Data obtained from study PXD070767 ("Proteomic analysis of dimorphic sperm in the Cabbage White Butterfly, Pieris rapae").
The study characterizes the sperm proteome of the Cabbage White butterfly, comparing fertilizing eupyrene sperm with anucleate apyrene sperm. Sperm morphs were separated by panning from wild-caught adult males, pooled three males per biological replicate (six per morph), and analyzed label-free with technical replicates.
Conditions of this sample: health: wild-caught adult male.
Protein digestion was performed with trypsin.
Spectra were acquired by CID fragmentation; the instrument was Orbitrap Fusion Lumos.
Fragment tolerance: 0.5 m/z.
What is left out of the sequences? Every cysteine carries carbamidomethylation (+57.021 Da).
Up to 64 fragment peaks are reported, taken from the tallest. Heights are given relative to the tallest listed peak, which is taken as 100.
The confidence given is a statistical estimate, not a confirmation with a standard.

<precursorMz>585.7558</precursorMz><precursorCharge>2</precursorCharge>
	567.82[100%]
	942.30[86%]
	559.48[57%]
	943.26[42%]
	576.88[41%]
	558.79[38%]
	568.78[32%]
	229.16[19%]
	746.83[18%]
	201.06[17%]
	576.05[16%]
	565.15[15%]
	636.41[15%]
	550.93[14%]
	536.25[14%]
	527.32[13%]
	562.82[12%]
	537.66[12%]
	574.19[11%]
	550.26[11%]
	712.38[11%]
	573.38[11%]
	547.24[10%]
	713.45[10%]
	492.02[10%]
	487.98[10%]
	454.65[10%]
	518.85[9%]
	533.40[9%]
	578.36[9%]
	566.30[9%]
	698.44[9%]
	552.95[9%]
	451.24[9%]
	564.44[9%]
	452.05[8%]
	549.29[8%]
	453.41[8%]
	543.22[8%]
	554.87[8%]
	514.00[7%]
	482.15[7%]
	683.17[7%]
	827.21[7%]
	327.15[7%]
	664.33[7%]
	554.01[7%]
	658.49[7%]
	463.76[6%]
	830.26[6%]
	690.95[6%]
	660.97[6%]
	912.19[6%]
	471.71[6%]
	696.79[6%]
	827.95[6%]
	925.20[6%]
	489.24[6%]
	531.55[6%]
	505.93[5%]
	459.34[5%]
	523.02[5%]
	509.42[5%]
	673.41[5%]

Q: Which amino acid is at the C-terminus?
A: That is arginine (R).

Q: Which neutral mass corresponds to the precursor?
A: The m/z less the proton mass (1.00728), all multiplied by 2, is 1169.497 Da.

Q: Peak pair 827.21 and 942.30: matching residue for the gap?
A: Between the peaks lies a gap of 115.09, matching aspartate (D), for which the residue mass is 115.03.

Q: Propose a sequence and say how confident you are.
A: VEDDFNFER, probability 99%

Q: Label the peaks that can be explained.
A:
ion	m/z
y7	942.30
y7 13C	943.26
precursor-H2O 2+	576.88
b2	229.16
a2	201.06
y4	565.15
y8 2+	536.25
y5	712.38
y4-H2O	547.24
y3	451.24
y6	827.21
y7 2+	471.71
b4	459.34

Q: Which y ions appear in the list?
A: y3, y4, y5, y6, y7 and y8.

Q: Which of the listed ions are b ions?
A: b2 and b4.